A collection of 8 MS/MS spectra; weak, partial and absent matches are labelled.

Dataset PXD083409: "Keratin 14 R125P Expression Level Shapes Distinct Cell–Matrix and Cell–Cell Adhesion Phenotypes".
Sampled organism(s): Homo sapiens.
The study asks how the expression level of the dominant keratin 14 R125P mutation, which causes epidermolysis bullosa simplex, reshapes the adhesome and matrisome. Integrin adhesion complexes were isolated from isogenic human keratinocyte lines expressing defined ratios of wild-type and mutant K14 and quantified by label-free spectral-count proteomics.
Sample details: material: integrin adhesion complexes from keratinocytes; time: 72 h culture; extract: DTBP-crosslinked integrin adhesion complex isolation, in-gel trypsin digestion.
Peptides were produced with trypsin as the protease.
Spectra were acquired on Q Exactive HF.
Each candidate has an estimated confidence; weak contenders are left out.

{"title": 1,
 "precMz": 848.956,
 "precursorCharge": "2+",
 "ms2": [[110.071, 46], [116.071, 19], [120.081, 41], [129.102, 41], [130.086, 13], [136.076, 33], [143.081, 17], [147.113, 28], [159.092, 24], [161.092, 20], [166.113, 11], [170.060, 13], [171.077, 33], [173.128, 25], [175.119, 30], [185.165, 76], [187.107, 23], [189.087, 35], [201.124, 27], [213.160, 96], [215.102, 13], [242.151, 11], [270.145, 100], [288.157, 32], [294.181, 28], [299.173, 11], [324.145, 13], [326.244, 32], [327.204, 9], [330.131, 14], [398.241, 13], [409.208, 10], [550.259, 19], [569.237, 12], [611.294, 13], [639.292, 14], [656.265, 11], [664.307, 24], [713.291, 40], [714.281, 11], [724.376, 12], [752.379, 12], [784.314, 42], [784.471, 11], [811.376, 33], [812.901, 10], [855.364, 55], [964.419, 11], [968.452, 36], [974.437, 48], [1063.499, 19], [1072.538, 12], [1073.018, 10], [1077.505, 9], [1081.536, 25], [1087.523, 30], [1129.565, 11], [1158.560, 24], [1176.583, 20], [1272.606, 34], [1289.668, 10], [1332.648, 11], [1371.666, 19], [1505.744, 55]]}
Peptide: LVLVNALYFNGQW[Dioxidation]K, probability 0.85
Mods: dioxidation on W13
Elemental formula: C81H121N19O21
Explained intensity: 40%
Ions assigned:
m/z 213.160: b(2)
m/z 185.165: a(2)
m/z 974.437: y(7)
m/z 120.081: F immonium
m/z 129.102: y(1)-H2O
m/z 1272.606: y(10)
m/z 811.376: y(6)
m/z 136.076: Y immonium
m/z 326.244: b(3)
m/z 1087.523: y(8)
m/z 147.113: y(1)
m/z 1158.560: y(9)
m/z 664.307: y(5)
m/z 159.092: W immonium
m/z 1371.666: y(11)
m/z 550.259: y(4)
m/z 130.086: y(1)-NH3
m/z 398.241: int(LVNA)
m/z 299.173: int(NAL)
m/z 327.204: int(LVN)

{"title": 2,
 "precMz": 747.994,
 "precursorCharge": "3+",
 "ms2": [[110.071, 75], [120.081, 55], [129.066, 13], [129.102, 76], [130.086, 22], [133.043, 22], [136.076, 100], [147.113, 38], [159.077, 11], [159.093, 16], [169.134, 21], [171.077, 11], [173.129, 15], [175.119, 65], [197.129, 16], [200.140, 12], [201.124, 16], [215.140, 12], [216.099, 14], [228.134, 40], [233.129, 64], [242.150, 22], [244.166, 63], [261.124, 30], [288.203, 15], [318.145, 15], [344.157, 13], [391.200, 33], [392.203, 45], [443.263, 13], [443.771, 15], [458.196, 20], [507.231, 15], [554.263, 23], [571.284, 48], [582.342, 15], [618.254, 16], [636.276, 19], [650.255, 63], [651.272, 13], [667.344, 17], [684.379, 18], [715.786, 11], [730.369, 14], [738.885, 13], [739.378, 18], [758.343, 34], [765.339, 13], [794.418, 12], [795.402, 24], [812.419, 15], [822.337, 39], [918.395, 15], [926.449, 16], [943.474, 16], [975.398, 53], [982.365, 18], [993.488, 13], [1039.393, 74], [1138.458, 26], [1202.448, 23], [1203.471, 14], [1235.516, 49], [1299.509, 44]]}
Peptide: NTQNLLQMPYGC[Carbamidomethyl]GEQ[Deamidated]NM[Oxidation]AR, probability 0.85 / NTQNLLQMPYGC[Carbamidomethyl]GEQN[Deamidated]M[Oxidation]AR, probability 0.15
Mods: carbamidomethylation on C12, deamidation on Q15 and oxidation on M17
Elemental formula: C90H144N28O33S3
Explained intensity: 51%
Ions assigned (top candidate):
m/z 136.076: Y immonium
m/z 1039.393: y(9)
m/z 175.119: y(1)
m/z 650.255: y(11) 2+
m/z 975.398: y(9)-CH4SO
m/z 1235.516: y(11)-CH4SO
m/z 571.284: b(5)
m/z 1299.509: y(11)
m/z 822.337: y(7)
m/z 758.343: y(7)-CH4SO
m/z 1138.458: y(10)-CH4SO
m/z 795.402: b(7)-NH3
m/z 1202.448: y(10)
m/z 554.263: b(5)-NH3
m/z 133.043: C(cam) immonium
m/z 458.196: b(4)
m/z 636.276: y(5)
m/z 684.379: b(6)
m/z 982.365: y(8)
m/z 667.344: b(6)-NH3
m/z 943.474: b(8)
m/z 618.254: y(11)-CH4SO 2+
m/z 926.449: b(8)-NH3
m/z 318.145: int(PYG)
m/z 812.419: b(7)
m/z 507.231: y(4)
m/z 216.099: b(2)
m/z 344.157: b(3)
m/z 794.418: b(7)-H2O
m/z 715.786: y(12) 2+

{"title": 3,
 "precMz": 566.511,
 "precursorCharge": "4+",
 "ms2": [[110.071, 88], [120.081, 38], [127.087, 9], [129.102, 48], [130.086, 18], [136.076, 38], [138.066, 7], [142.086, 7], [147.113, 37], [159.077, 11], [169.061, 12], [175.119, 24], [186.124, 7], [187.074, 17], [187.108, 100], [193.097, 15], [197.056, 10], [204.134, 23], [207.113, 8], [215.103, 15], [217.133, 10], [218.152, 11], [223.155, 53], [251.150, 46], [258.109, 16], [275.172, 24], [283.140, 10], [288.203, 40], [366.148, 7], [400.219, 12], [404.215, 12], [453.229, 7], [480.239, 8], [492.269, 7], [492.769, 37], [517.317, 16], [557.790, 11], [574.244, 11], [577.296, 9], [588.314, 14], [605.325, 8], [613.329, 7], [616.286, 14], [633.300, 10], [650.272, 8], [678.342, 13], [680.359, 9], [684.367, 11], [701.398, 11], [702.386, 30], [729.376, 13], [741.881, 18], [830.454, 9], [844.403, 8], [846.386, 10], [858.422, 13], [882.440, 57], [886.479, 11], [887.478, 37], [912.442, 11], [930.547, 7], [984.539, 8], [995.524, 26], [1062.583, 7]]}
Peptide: N[Deamidated]RDFVHFDDTSEPPTETVR, probability 0.85
Mods: deamidation on N1
Elemental formula: C97H143N27O36
Explained intensity: 16%
Ions assigned:
m/z 110.071: H immonium
m/z 120.081: F immonium
m/z 175.119: y(1)
m/z 400.219: y(7) 2+
m/z 684.367: y(6)-H2O
m/z 574.244: b(9) 2+
m/z 633.300: b(5)
m/z 605.325: y(5)

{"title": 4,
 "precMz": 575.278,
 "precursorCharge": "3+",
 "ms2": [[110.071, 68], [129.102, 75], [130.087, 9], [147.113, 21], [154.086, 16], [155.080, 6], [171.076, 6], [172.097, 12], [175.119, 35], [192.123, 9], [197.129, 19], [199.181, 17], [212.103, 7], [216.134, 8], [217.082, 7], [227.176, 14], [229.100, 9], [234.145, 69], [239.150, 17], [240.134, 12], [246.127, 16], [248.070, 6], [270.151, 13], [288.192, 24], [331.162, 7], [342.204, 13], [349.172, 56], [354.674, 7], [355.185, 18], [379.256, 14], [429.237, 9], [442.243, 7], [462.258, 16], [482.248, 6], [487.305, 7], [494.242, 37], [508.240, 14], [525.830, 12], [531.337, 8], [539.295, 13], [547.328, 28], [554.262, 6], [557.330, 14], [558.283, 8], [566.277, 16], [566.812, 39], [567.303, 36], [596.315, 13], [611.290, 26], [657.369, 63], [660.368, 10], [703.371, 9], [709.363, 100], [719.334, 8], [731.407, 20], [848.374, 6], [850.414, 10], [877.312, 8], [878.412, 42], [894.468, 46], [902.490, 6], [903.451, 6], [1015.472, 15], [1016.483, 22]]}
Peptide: GDRGPAGPP[Oxidation]GHP[Oxidation]GPP[Oxidation]GPR, probability 0.70
Ions assigned:
m/z 709.363: y(7)
m/z 110.071: H immonium
m/z 878.412: b(10)
m/z 175.119: y(1)
m/z 611.290: b(7)
m/z 1016.483: y(10)
m/z 355.185: y(7) 2+
m/z 1015.472: b(11)
m/z 508.240: b(11) 2+
m/z 270.151: y(5) 2+
m/z 596.315: y(6)
m/z 539.295: y(5)
m/z 850.414: a(10)
m/z 354.674: b(8) 2+
m/z 442.243: y(4)
m/z 903.451: y(9)

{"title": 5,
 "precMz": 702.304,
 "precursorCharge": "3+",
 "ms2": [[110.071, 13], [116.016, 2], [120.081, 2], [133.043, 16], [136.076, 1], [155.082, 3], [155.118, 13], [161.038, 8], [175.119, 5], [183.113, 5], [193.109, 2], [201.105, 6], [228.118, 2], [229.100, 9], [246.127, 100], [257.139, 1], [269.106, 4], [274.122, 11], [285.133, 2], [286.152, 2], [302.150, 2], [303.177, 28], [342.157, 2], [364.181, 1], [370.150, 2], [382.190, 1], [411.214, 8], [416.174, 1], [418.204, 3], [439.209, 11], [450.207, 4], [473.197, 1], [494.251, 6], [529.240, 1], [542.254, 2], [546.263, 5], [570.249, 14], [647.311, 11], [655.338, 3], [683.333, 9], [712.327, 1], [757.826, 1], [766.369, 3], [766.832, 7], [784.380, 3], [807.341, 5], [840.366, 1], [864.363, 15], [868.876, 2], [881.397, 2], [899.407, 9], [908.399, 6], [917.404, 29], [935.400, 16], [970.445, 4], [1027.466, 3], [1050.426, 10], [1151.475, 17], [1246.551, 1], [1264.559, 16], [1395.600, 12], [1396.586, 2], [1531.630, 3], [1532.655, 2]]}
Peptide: C[Carbamidomethyl]LP[Oxidation]GFHMLT[Dehydrated]DAGC[Carbamidomethyl]TQDQR, probability 0.45 / C[Carbamidomethyl]LPGFHM[Oxidation]LT[Dehydrated]DAGC[Carbamidomethyl]TQDQR, probability 0.25
Ions assigned (top candidate):
m/z 246.127: a(2)
m/z 303.177: y(2)
m/z 133.043: a(1)
m/z 935.400: y(8)
m/z 864.363: y(7)
m/z 110.071: H immonium
m/z 274.122: b(2)
m/z 647.311: y(5)
m/z 1050.426: y(9)
m/z 807.341: y(6)
m/z 546.263: y(4)
m/z 175.119: y(1)
m/z 269.106: int(HM)
m/z 418.204: y(3)
m/z 342.157: int(GFH)
m/z 286.152: y(2)-NH3
m/z 285.133: int(FH)
m/z 120.081: F immonium
m/z 529.240: y(4)-NH3
m/z 257.139: int(FH-CO)
m/z 757.826: y(13) 2+
m/z 416.174: int(FHM)
m/z 473.197: int(GFHM)
m/z 382.190: int(HML)
m/z 1246.551: y(11)

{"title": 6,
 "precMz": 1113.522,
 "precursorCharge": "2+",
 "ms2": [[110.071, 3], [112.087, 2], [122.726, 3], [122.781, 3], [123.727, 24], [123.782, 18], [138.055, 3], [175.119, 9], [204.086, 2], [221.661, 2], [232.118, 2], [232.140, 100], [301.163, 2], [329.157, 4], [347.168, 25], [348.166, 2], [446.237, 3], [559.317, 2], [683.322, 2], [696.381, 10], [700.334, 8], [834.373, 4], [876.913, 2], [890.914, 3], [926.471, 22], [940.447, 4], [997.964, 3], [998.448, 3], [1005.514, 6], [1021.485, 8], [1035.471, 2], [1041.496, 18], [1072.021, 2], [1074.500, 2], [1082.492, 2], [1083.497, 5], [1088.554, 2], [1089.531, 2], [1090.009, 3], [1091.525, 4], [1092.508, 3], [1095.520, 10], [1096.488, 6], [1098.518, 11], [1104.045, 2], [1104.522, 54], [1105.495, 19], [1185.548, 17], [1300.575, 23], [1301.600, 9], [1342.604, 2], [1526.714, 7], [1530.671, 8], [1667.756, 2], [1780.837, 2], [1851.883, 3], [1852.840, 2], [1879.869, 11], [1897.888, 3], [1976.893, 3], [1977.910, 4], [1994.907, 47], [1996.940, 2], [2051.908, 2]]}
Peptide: SPSGSQRPSVSDDTEHLVN[Deamidated]GR, probability 0.99
Mods: deamidation on N19
Elemental formula: C89H144N30O37
Explained intensity: 72%
Ions assigned:
m/z 232.140: y(2)
m/z 1104.522: p-H2O 2+
m/z 1994.907: b(19)
m/z 347.168: y(3)
m/z 1300.575: b(13)
m/z 926.471: y(8)
m/z 1041.496: y(9)
m/z 1185.548: b(12)
m/z 1879.869: b(18)
m/z 696.381: y(6)
m/z 175.119: y(1)
m/z 1530.671: b(15)
m/z 1021.485: y(19) 2+
m/z 700.334: b(7)
m/z 1526.714: y(14)
m/z 940.447: b(18) 2+
m/z 834.373: b(16) 2+
m/z 1977.910: b(19)-NH3
m/z 329.157: y(3)-H2O
m/z 1897.888: y(17)
m/z 446.237: y(4)
m/z 890.914: b(17) 2+
m/z 110.071: H immonium
m/z 997.964: b(19) 2+
m/z 1851.883: a(18)
m/z 1976.893: b(19)-H2O
m/z 683.322: b(7)-NH3
m/z 1667.756: b(16)
m/z 1780.837: b(17)
m/z 2051.908: b(20)
m/z 559.317: y(5)
m/z 1342.604: y(12)
m/z 112.087: R-NH3 immonium

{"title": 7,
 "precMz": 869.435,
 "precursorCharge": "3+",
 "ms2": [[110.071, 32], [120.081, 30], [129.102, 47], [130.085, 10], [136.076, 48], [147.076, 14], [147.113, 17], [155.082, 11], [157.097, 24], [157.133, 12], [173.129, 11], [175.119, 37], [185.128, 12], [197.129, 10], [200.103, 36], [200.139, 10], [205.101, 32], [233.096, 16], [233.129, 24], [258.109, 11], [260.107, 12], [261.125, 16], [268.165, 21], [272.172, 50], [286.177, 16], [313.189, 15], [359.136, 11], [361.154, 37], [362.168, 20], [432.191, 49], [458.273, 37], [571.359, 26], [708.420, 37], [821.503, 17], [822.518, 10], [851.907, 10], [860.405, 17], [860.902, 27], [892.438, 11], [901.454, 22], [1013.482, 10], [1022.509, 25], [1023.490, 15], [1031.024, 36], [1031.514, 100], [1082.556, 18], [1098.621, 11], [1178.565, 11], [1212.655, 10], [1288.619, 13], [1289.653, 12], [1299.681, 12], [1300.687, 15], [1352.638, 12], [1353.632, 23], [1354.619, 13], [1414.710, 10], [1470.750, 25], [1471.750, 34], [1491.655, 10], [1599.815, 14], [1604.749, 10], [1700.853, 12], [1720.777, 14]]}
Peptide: TMQALPYSTVGNSNNYLHLS[Formyl]VLR, probability 0.15 / TMQALPYSTVGNS[Formyl]NNYLHLSVLR, probability 0.10 / TMQALPYS[Formyl]TVGNSNNYLHLSVLR, probability 0.10
Ions assigned (top candidate):
m/z 1031.514: y(18) 2+
m/z 432.191: b(4)
m/z 136.076: Y immonium
m/z 361.154: b(3)
m/z 175.119: y(1)
m/z 110.071: H immonium
m/z 205.101: a(2)
m/z 1022.509: y(18)-H2O 2+
m/z 901.454: y(16) 2+
m/z 233.096: b(2)
m/z 313.189: int(QAL)
m/z 892.438: b(8)

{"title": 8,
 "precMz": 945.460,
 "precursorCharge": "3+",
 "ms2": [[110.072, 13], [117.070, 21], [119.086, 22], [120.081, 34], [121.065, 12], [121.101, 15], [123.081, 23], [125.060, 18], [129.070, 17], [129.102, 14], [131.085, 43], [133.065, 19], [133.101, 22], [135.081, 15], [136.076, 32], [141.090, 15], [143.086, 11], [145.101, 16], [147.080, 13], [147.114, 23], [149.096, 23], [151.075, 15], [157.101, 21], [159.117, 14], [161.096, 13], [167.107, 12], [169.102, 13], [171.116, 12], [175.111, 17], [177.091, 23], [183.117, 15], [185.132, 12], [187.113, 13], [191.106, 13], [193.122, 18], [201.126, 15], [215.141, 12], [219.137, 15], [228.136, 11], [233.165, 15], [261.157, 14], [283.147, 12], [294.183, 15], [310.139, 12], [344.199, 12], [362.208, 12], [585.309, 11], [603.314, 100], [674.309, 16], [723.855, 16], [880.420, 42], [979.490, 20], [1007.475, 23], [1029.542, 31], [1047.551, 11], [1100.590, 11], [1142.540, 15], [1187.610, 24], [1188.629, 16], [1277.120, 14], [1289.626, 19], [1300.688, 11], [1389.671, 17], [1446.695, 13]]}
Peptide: NSNTLLNLDPENVVFYVGGYPPDFK and a sodium ion in place of a proton (+21.982 Da), position not fixed by the fragments, probability 0.40
Ions assigned:
m/z 603.314: y(5)
m/z 880.420: y(8)
m/z 120.081: F immonium
m/z 136.076: Y immonium
m/z 147.114: y(1)
m/z 979.490: y(9)
m/z 1289.626: y(11)
m/z 1142.540: y(10)
m/z 294.183: y(2)
m/z 129.102: y(1)-H2O
m/z 1446.695: b(13)
m/z 310.139: int(PPD)
m/z 585.309: y(5)-H2O